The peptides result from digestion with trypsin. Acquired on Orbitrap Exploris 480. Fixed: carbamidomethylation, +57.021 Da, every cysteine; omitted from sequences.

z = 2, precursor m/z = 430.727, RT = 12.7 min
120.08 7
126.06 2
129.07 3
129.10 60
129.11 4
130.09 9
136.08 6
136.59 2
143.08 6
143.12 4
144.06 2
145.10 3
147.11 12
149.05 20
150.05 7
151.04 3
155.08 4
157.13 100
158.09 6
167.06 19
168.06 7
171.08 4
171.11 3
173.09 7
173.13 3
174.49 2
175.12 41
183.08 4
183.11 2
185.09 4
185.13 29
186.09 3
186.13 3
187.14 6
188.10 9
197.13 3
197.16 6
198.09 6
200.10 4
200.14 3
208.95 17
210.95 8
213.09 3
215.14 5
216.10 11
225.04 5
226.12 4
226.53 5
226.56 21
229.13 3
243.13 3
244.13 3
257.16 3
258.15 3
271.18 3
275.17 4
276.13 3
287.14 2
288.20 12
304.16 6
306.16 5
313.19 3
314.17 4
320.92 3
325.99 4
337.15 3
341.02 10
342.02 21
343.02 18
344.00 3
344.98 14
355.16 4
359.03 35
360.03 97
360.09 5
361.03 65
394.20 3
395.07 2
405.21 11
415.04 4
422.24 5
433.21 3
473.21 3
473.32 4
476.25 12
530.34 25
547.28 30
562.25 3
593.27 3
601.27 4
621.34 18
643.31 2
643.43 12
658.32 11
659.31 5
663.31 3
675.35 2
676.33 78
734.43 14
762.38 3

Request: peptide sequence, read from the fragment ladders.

From precursor m/z 430.727 and charge 2+, the neutral mass comes to 859.439 Da.

y series, read from the C-terminus, starting from water plus a proton (19.018):
y1 175.12: +156.10 = R
y2 304.16: +129.04 = E
y3 405.21: +101.05 = T
y4 476.25: +71.04 = A
y5 547.28: +71.03 = A
y6 676.33: +129.05 = E
Intact peptide (MH+) less the final y ion: 184.12 = a gap that could be A + L/I

b ions, from the N-terminus, starting at a proton (1.007):
b2 185.13: +184.12 = a gap that could be A + L/I
b3 314.17: +129.04 = E

What the steps support is [184.12 Da]EAATER; they leave the rest open.

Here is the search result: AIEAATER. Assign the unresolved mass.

AI weighs 184.121, for the gap of 184.12.
Total: 859.440 Da calculated, 859.439 Da from the precursor.

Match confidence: 0.99
Annotation: 129.11 is imm R; 157.13 is a2; 158.09 is y1-NH3; 175.12 is y1; 185.13 is b2; 287.14 is y2-NH3; 304.16 is y2; 314.17 is b3; 405.21 is y3; 476.25 is y4; 547.28 is y5; 658.32 is y6-H2O; 676.33 is y6